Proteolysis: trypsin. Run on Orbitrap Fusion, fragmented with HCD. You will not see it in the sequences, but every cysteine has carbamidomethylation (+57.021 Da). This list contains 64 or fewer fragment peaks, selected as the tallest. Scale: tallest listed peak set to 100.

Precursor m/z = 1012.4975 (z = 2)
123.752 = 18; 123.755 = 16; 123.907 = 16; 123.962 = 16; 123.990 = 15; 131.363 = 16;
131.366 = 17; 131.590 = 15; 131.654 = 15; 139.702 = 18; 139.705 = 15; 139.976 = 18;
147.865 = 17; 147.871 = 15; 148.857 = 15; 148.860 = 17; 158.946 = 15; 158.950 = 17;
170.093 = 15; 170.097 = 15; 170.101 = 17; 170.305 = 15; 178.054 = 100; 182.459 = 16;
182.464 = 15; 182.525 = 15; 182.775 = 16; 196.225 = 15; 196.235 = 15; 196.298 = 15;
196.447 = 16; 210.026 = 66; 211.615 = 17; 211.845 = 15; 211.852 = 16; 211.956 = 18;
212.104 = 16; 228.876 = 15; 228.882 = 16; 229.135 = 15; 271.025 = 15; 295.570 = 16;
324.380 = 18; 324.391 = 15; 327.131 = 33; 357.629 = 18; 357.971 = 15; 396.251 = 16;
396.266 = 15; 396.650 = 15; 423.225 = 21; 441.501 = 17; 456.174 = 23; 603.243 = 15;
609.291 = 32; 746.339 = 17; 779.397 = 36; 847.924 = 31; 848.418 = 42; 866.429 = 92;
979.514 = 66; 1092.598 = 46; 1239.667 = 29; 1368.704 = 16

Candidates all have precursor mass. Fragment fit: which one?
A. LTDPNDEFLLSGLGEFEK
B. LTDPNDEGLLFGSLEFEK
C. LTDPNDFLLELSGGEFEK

The answer is A. b and y ions with a match: 9 for A, 4 for B and 5 for C.

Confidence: 99%
Annotated peaks:
| m/z | ion |
|---|---|
| 423.225 | y3+ |
| 609.291 | y5+ |
| 779.397 | y7+ |
| 866.429 | y8+ |
| 979.514 | y9+ |
| 1092.598 | y10+ |
| 1239.667 | y11+ |
| 1368.704 | y12+ |
| 847.924 | y15++ |
| 848.418 | y8-H2O+ |
| 327.131 | int. DPN |
| 456.174 | int. PNDE |
| 603.243 | int. PNDEF |